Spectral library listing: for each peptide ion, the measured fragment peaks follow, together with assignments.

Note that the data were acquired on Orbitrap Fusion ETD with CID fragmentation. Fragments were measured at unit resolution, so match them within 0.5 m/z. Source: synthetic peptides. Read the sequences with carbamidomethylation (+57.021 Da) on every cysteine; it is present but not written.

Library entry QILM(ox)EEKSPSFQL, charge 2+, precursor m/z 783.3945
530.5  0.05
591.4  0.24 = y5
592.3  0.08 = y5 iso1
597.5  0.06
631.3  0.08 = b5
636.4  0.12
637.3  0.06
652.4  0.05
653.5  0.05
662.5  0.07
663.4  0.08
670.3  0.06
671.3  0.05
676.4  0.05
678.4  0.13 = y6
679.4  0.06 = y6 iso1
687.4  0.08
698.4  0.05
700.6  0.11
708.7  0.12
709.5  0.18
717.7  0.17
718.4  0.24
719.4  0.07
720.4  0.44
722.3  0.07
731.0  0.06
731.9  0.05
735.5  0.05
739.6  0.05
742.5  0.08 = b6-H2O
743.3  0.08
748.3  0.05
751.6  0.10
752.5  0.06
755.4  0.06
756.4  0.08
760.4  0.11 = b6
761.6  0.09
762.6  0.09
765.5  0.32
766.4  0.29
767.5  0.06
769.9  0.05
771.7  0.08
774.6  1.00 = precursor-H2O++
775.5  0.20
806.5  0.05 = y7
888.5  0.05 = b7
935.5  0.06 = y8
936.5  0.06
958.4  0.14 = b8-NH3
959.6  0.08 = b8-NH3 iso1
975.5  0.12 = b8
976.6  0.06 = b8 iso1
1064.5  0.05
1065.6  0.09
1142.5  0.06 = b10-NH3
1159.6  0.05 = b10
1289.6  0.08 = b11-NH3
1290.7  0.05 = b11-NH3 iso1
1306.6  0.14 = b11
1307.7  0.08
1324.7  0.06 = y11
Probability: 0.99

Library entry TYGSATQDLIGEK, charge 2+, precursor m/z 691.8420
473.3  0.07
527.3  0.07
545.2  0.07
550.5  0.08
557.3  0.13
559.4  0.07 = y5
560.3  0.09
563.4  0.08 = b6-H2O
586.4  0.07
605.5  0.07
607.4  0.09
612.6  0.07
615.5  0.07
616.4  0.10
618.1  0.09
619.1  0.07
620.1  0.07
627.4  0.15
628.4  0.07
629.5  0.09
633.5  0.09
634.5  0.08
635.3  0.07
637.6  0.08
641.6  0.07
643.4  0.34
644.5  0.12
645.6  0.07
647.4  0.10
648.5  0.11
655.2  0.11
656.2  0.12
657.4  0.08
659.7  0.17
660.7  0.07
662.2  0.07
663.5  0.17
664.4  0.12
667.2  0.07
669.5  0.17
670.4  0.10
671.2  0.07
673.4  0.70
674.4  0.37 = y6
676.6  0.12
677.4  0.08
679.5  0.16
680.2  0.20
681.1  0.09
682.6  1.00 = precursor-H2O++
683.4  0.24
685.6  0.07
722.6  0.07
739.4  0.11
870.5  0.07
889.8  0.07
903.5  0.10 = y8
923.6  0.09
924.4  0.08
928.7  0.09
1118.6  0.19 = y11
1142.7  0.09
1171.6  0.07
1236.5  0.07 = b12
Probability: 0.99

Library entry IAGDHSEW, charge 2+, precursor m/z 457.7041
157.1  0.13 = a2
185.1  0.24 = b2
188.0  0.24
205.1  0.23 = y1
298.1  0.06
316.2  0.05
344.2  0.06
369.3  0.09
372.1  0.06
385.2  0.06
387.2  0.10
388.2  0.07
393.3  0.07
400.3  0.05
401.3  0.14 = y7++
412.3  0.05
413.2  0.28
414.3  0.09
419.7  0.06
421.3  0.06 = y3
422.5  0.21
423.3  0.05
425.5  0.07
428.2  0.17
429.2  0.14
430.3  0.05
434.8  0.18
435.9  0.06
436.9  0.09
439.0  0.27
440.1  0.31
441.4  0.24
442.3  0.44
443.4  0.07
445.6  0.08
446.4  0.07
448.6  0.82 = precursor-H2O++
449.3  0.19
451.5  0.17
506.8  0.26
507.8  0.06
513.3  0.06
526.2  0.09
527.3  0.10
528.1  0.10
534.9  0.19
535.8  0.06
551.7  0.07
552.9  0.14
558.2  0.08 = y4
581.2  0.05 = b6
597.3  0.05
598.3  0.08
671.3  0.09
675.3  0.12
692.3  0.06 = b7-H2O
710.3  0.64 = b7
711.3  0.15 = b7 iso1
712.2  0.07
730.2  1.00 = y6
731.2  0.22 = y6 iso1
743.4  0.08
801.3  0.35 = y7
802.4  0.10 = y7 iso1
Probability: 0.99